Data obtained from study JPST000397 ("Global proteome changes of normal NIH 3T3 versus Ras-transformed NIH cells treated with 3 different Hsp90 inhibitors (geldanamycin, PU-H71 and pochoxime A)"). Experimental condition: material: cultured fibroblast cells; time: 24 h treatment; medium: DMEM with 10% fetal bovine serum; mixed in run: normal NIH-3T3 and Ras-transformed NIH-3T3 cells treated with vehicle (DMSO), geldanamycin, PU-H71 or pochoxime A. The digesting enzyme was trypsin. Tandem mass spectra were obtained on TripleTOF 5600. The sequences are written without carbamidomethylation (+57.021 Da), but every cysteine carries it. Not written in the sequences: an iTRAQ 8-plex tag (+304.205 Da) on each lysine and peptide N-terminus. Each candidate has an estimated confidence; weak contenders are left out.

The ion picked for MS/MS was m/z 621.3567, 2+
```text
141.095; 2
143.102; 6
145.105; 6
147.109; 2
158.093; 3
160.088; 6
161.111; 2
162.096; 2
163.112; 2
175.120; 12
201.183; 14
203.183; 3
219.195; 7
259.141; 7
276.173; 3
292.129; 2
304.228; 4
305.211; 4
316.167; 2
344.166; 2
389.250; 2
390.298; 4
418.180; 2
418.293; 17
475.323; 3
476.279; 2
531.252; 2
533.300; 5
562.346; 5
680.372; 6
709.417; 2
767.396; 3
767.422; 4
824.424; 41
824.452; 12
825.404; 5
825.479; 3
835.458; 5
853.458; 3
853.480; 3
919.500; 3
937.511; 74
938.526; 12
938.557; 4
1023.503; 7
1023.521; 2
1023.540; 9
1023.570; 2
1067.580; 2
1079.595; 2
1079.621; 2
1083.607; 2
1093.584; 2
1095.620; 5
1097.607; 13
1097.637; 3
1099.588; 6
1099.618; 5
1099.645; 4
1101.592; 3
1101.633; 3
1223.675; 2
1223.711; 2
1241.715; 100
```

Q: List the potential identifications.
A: LGSFGSITR
Probability correct: 99%

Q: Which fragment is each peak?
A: 158.093 = y1-NH3, 175.120 = y1, 259.141 = y2-NH3, 292.129 = int. GSF, 305.211 = tag ion, 389.250 = y3, 390.298 = a1, 418.293 = b1, 475.323 = b2, 476.279 = y4, 533.300 = y5, 562.346 = b3, 680.372 = y6, 709.417 = b4, 767.396 = y7, 824.424 = y8, 825.479 = a6, 835.458 = b6-H2O, 853.480 = b6, 1241.715 = precursor

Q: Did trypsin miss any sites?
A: Count: 0.

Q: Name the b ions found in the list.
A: b1, b2, b3, b4 and b6.

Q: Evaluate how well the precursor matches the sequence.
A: The theoretical m/z is 621.3614, which gives an error of -7.6 ppm.

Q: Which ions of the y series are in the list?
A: y1, y3, y4, y5, y6, y7 and y8.